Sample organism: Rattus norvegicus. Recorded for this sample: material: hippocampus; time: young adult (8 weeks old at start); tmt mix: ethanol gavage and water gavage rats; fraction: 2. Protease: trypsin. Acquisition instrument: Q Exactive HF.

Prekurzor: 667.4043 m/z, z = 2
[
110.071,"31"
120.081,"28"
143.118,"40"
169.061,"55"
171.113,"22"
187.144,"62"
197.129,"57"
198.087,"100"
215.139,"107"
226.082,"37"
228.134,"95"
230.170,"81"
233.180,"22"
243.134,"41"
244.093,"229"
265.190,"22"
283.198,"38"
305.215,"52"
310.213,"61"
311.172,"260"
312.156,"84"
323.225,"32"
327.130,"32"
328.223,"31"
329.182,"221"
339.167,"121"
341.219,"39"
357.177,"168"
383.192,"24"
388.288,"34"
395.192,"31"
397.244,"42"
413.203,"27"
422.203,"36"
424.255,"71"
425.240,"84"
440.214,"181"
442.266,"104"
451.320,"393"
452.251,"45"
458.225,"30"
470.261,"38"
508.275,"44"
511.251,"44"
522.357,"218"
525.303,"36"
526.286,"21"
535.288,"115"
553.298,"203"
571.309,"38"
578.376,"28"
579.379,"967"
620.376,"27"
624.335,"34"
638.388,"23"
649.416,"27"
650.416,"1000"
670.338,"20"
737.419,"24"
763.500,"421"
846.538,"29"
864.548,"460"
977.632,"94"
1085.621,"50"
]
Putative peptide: EGGLLTLAGAK[+304.2071]
Estimated confidence: high
PTMs: a TMTpro tag on K11 | Formula: C53[13C]7H105N13[15N]2O18 | Cleavages seen: 8 of 10 | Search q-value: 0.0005 | Protein: Dihydropteridine reductase (Qdpr, P11348) | Species: Rattus norvegicus | Measured neutral mass: 1332.794 Da | Order not shown by the fragments: E1-G3
Assigned peaks: 650.416 is y4; 579.379 is y3; 864.548 is y6; 763.500 is y5; 451.320 is y1; 244.093 is b3; 329.182 is a4; 522.357 is y2; 553.298 is b6-H2O; 357.177 is b4; 339.167 is b4-H2O; 215.139 is internal LT; 442.266 is a5; 228.134 is internal GGL; 977.632 is y7; 187.144 is internal LT-CO; 310.213 is internal LLT-H2O; 197.129 is internal LT-H2O; 169.061 is b2-H2O; 305.215 is whole tag; 452.251 is b5-H2O; 143.118 is internal GL-CO; 341.219 is internal GGLL; 571.309 is b6; 470.261 is b5; 226.082 is b3-H2O; 328.223 is internal LLT; 846.538 is y6-H2O; 737.419 is b8-H2O; 171.113 is internal GL